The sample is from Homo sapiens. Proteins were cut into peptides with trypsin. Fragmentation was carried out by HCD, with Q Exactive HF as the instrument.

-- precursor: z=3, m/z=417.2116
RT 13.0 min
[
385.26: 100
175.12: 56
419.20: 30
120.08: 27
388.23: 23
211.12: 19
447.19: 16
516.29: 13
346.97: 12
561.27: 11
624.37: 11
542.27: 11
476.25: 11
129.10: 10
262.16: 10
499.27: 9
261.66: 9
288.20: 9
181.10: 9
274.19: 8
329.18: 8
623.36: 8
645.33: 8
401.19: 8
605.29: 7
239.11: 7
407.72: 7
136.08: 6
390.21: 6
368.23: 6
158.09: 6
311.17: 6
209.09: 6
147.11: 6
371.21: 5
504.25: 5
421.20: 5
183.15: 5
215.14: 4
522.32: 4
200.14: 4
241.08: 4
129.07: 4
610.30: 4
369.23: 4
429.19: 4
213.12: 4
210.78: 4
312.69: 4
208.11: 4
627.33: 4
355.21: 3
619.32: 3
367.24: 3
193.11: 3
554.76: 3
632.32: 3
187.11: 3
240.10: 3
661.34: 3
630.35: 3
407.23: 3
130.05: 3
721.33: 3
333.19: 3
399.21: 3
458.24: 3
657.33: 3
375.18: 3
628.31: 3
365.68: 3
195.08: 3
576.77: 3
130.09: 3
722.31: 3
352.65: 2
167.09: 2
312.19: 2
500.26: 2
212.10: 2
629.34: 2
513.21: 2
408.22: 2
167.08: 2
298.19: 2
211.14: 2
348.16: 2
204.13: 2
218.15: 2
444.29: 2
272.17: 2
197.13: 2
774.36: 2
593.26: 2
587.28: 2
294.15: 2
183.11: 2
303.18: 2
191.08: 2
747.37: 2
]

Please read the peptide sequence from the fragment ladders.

The precursor at m/z 417.2116, charge 3+, has a neutral mass of 1248.613 Da.

y ladder from the C-terminus, baseline water + proton = 19.018:
y1 175.12: +156.10 = R
y2 274.19: +99.07 = V
y3 388.23: +114.04 = N
y4 516.29: +128.06 = Q
y5 645.33: +129.04 = E
Mass difference, last y ion to MH+: 604.29 = a stretch of undetermined residues

b ions in order from the N-terminus, measured from a proton (1.007):
b2 200.14: +199.13 = maybe A + K; order not shown
b3 329.18: +129.04 = E
b4 476.25: +147.07 = F
b5 605.29: +129.04 = E

These steps get as far as [199.13]EFEEQNVR, leaving the gaps open.

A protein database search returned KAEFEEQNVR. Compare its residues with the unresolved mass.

199.13 Da is KA, whose residues add up to 199.132.
The whole peptide comes to 1248.610 Da, against 1248.613 measured.

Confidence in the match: confident, 99%
Assigned peaks: 120.08 = imm F, 158.09 = y(1)-NH3, 175.12 = y(1), 183.11 = b(2)-NH3, 200.14 = b(2), 274.19 = y(2), 294.15 = b(5)-H2O++, 311.17 = b(3)-H2O, 329.18 = b(3), 348.16 = internal AEF, 371.21 = y(3)-NH3, 388.23 = y(3), 458.24 = b(4)-H2O, 476.25 = b(4), 499.27 = y(4)-NH3, 516.29 = y(4), 587.28 = b(5)-H2O, 605.29 = b(5), 627.33 = y(5)-H2O, 645.33 = y(5)